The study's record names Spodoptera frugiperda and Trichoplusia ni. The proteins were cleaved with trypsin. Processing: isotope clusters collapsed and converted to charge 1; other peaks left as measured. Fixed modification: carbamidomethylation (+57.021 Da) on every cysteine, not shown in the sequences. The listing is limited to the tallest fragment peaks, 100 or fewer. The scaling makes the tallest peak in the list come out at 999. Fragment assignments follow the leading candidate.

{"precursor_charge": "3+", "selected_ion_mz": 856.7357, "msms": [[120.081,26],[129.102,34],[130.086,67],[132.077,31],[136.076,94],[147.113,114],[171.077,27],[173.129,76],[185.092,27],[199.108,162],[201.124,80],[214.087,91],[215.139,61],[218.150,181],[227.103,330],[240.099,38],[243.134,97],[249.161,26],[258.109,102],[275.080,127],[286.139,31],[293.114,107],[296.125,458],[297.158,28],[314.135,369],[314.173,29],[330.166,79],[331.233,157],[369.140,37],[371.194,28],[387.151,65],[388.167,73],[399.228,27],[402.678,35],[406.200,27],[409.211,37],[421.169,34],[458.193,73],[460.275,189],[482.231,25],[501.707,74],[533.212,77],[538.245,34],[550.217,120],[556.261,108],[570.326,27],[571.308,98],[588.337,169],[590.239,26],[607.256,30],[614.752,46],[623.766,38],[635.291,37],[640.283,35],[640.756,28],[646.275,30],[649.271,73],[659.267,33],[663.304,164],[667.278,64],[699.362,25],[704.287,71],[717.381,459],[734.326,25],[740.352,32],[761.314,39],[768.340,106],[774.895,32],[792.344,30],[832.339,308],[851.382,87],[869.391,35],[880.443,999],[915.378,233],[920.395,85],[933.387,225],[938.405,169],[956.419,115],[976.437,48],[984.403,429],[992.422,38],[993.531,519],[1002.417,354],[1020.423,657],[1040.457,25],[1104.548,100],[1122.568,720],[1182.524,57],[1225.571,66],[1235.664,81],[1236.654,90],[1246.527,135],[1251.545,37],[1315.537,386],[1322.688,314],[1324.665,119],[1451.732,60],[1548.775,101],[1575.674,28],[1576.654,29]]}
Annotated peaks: 147.113: y1; 218.150: y2; 331.233: y3; 460.275: y4; 588.337: y5; 717.381: y6; 880.443: y7; 993.531: y8; 1122.568: y9; 1235.664: y10; 1322.688: y11; 1451.732: y12; 1548.775: y13; 774.895: y13²⁺; 533.212: b4; 590.239: b5; 704.287: b6; 761.314: b7; 832.339: b8; 933.387: b9; 1020.423: b10; 1246.527: b12; 623.766: b12²⁺; 667.278: b13²⁺; 1575.674: b15; 129.102: y1-H2O; 130.086: y1-NH3; 201.124: y2-NH3; 570.326: y5-H2O; 571.308: y5-NH3; 699.362: y6-H2O; 1104.548: y9-H2O; 258.109: b4-H2O²⁺; 640.283: b6-CH4SO; 768.340: b8-CH4SO; 869.391: b9-CH4SO; 915.378: b9-H2O; 458.193: b9-H2O²⁺; 956.419: b10-CH4SO; 1002.417: b10-H2O; 501.707: b10-H2O²⁺; 1182.524: b12-CH4SO; 614.752: b12-H2O²⁺; 1315.537: b13-H2O; 992.422: a10; 185.092: internal-SP; 199.108: internal-PE-CO; 215.139: internal-LE-CO; 227.103: internal-PE; 243.134: internal-LE; 286.139: internal-TSP; 293.114: internal-YE; 296.125: internal-SPE-H2O; 314.135: internal-SPE; 314.173: internal-ELA; 330.166: internal-ESL; 369.140: internal-EQE-H2O; 371.194: internal-QEL; 387.151: internal-EQE; 406.200: internal-ELY; 550.217: internal-YEQE; 556.261: internal-PESLE; 120.081: Imm-F; 136.076: Imm-Y
Proposed peptides:
#1 FM(+15.99)THGNGATSPESLELYEQELAK - 99%
PTMs: oxidation on M2 | Share of listed intensity explained: 81% | Bond coverage: 19 of 22